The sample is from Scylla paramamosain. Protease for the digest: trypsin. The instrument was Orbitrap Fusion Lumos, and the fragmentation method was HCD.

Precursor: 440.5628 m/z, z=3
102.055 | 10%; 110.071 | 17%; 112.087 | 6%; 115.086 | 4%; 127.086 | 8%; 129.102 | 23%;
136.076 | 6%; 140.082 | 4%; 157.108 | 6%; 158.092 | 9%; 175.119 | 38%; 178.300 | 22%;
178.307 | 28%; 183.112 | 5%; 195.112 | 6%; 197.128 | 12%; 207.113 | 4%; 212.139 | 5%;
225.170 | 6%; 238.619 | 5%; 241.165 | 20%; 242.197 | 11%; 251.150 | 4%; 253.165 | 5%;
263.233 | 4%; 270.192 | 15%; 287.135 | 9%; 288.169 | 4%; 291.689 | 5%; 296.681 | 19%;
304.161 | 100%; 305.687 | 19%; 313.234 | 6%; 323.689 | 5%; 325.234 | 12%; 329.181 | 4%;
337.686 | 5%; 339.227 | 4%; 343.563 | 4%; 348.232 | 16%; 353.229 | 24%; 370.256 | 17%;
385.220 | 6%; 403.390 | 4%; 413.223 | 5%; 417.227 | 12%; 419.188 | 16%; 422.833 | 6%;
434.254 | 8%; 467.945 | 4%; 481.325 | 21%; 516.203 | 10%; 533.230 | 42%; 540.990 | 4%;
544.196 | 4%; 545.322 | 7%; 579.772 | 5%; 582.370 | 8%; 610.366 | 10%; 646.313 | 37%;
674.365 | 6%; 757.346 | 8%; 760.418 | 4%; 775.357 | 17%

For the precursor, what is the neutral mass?
1318.667 Da, the result of (m/z minus 1.00728) times 3.

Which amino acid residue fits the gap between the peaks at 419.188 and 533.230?
The match is asparagine (N): gap 114.042, residue mass 114.043.

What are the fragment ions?
175.119: y1 | 304.161: y2 | 419.188: y3 | 533.230: y4 | 646.313: y5 | 775.357: y6 | 270.192: b2 | 417.227: b3 | 545.322: b4 | 674.365: b5 | 337.686: b5++ | 157.108: y1-H2O | 158.092: y1-NH3 | 287.135: y2-NH3 | 516.203: y4-NH3 | 757.346: y6-H2O | 253.165: b2-NH3 | 127.086: b2-NH3++ | 353.229: b3-CH4SO | 481.325: b4-CH4SO | 610.366: b5-CH4SO | 385.220: b6-H2O++ | 242.197: a2 | 102.055: Imm-E | 112.087: Imm-R-NH3

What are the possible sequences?
RLM(+15.99)KELNDER, probability 99%

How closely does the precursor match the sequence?
Referenced to the computed m/z of 440.5627, the error is +0.2 ppm.

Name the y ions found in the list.
y1, y2, y3, y4, y5 and y6.